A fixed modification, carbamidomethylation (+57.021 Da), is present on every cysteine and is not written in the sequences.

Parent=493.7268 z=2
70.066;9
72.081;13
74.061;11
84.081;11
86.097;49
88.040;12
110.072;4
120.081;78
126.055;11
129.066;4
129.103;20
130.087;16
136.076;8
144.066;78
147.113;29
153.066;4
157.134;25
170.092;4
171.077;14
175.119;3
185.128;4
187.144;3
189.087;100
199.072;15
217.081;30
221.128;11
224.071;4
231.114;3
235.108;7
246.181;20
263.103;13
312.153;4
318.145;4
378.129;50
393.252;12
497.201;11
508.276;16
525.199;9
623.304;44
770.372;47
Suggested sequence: DTFDDFVK
Assignment confidence: 99%
Elemental formula: C45H63N9O16 | Calculated mass: 985.4393 Da | Precursor mass error: -0.2 ppm | Explained intensity: 69% | Bond coverage: 6 of 7 | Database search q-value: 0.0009 | Residues whose order the peaks leave open: D1-T2
Interpreted peaks: 189.087: a2; 120.081: imm F; 378.129: int(FDD); 770.372: y6; 623.304: y5; 217.081: b2; 147.113: y1; 246.181: y2; 129.103: y1-H2O; 130.087: y1-NH3; 508.276: y4; 199.072: b2-H2O; 263.103: int(FD); 72.081: imm V; 393.252: y3; 88.040: a1; 84.081: imm K-NH3; 74.061: imm T; 525.199: int(FDDF); 235.108: int(FD-CO); 312.153: y5^2

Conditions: The sample is from Verticillium dahliae JR2. The sample: strain: JR2; material: mycelium; medium: simulated xylem medium; time: 2 days; extract: GFP pull-down eluate. The protease here was trypsin. Data were collected on Q Exactive HF. The software merged each recognised isotope cluster into one peak at charge 1.